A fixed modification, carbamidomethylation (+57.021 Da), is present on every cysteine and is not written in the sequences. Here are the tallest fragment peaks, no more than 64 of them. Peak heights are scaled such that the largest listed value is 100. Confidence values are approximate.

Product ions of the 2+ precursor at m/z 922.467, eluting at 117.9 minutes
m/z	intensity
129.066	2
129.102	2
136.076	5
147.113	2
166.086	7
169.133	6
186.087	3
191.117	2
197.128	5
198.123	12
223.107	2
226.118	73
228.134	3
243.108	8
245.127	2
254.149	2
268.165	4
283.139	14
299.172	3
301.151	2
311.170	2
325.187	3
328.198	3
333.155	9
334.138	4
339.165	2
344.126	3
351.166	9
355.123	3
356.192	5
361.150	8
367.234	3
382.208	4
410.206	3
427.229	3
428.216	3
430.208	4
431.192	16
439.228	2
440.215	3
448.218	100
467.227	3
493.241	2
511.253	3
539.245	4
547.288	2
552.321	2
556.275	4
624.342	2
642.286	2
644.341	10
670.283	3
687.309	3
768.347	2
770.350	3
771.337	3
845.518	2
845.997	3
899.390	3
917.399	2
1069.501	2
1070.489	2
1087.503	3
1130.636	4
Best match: GANLAEMTEIGLPVPQGF
Chance of being right: 0.99
Molecular formula: C82H130N20O26S
Theoretical neutral mass: 1842.9186 Da
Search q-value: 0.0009
Neutral mass: 1842.919 Da
Fragment annotation: 129.066 = b2; 166.086 = y1; 169.133 = internal PV-CO; 186.087 = internal AN; 197.128 = internal PV; 198.123 = internal PQ-CO; 223.107 = y2; 226.118 = internal PQ; 228.134 = internal NL; 243.108 = b3; 268.165 = internal GLP; 283.139 = internal PQG; 299.172 = internal ANL; 325.187 = internal VPQ; 328.198 = a4; 333.155 = y3-H2O; 334.138 = y3-NH3; 339.165 = b4-NH3; 351.166 = y3; 356.192 = b4; 367.234 = internal GLPV; 382.208 = internal VPQG; 410.206 = b5-NH3; 427.229 = b5; 428.216 = internal NLAE; 430.208 = y4-H2O; 431.192 = y4-NH3; 448.218 = y4; 539.245 = b6-NH3; 547.288 = y5; 556.275 = b6; 644.341 = y6; 670.283 = b7-NH3; 687.309 = b7; 770.350 = b8-H2O; 771.337 = b8-NH3; 899.390 = b9-H2O; 917.399 = b9; 1069.501 = b11-H2O; 1070.489 = b11-NH3; 1087.503 = b11

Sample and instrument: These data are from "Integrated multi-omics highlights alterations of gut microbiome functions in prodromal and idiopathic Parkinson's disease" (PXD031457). Sample details: organism: human gut metagenome; material: feces. For digestion, trypsin was used. Acquired on Q Exactive HF.